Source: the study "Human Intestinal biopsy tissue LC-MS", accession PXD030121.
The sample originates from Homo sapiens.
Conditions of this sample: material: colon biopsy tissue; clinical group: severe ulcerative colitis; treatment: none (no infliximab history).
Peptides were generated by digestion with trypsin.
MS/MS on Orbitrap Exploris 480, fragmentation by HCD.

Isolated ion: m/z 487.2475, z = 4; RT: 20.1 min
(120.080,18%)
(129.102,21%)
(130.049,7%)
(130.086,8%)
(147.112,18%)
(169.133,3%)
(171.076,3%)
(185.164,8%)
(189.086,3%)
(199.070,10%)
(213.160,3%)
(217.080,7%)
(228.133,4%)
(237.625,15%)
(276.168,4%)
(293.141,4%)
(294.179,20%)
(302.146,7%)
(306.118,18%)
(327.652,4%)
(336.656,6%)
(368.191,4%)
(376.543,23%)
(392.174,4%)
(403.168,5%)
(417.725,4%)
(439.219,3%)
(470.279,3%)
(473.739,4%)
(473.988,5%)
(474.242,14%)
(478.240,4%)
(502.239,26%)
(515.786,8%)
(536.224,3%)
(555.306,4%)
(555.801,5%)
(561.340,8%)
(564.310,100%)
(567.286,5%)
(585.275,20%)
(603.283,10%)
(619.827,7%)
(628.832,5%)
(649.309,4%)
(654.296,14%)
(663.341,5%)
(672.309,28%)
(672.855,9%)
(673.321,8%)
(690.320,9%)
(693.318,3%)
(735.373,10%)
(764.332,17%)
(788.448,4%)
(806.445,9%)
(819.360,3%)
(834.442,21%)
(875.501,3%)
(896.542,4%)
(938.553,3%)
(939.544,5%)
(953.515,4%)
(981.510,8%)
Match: (-18.01)-EGHPVTSEPSRPEPAVFK
Reliability: moderate, 70%
Other candidates: none
Measured neutral mass: 1944.961 Da
Fragment assignments: [(120.080, "F immonium"), (129.102, "y1-H2O"), (130.086, "y1-NH3"), (147.112, "y1"), (171.076, "internal TS-H2O"), (189.086, "internal TS"), (199.070, "internal SE-H2O"), (217.080, "internal SE"), (276.168, "y2-H2O"), (293.141, "b6-H2O²⁺"), (294.179, "y2"), (302.146, "b6²⁺"), (306.118, "b3"), (336.656, "b7-H2O²⁺"), (376.543, "y10³⁺"), (403.168, "b4"), (474.242, "a5"), (502.239, "b5"), (515.786, "y9²⁺"), (555.306, "y10-H2O²⁺"), (555.801, "y10-NH3²⁺"), (561.340, "y5"), (564.310, "y10²⁺"), (567.286, "internal PSRPE"), (585.275, "b6-H2O"), (603.283, "b6"), (619.827, "y11-H2O²⁺"), (628.832, "y11²⁺"), (663.341, "y12-H2O²⁺"), (672.309, "b7-H2O"), (690.320, "b7"), (693.318, "b13²⁺"), (819.360, "b8")]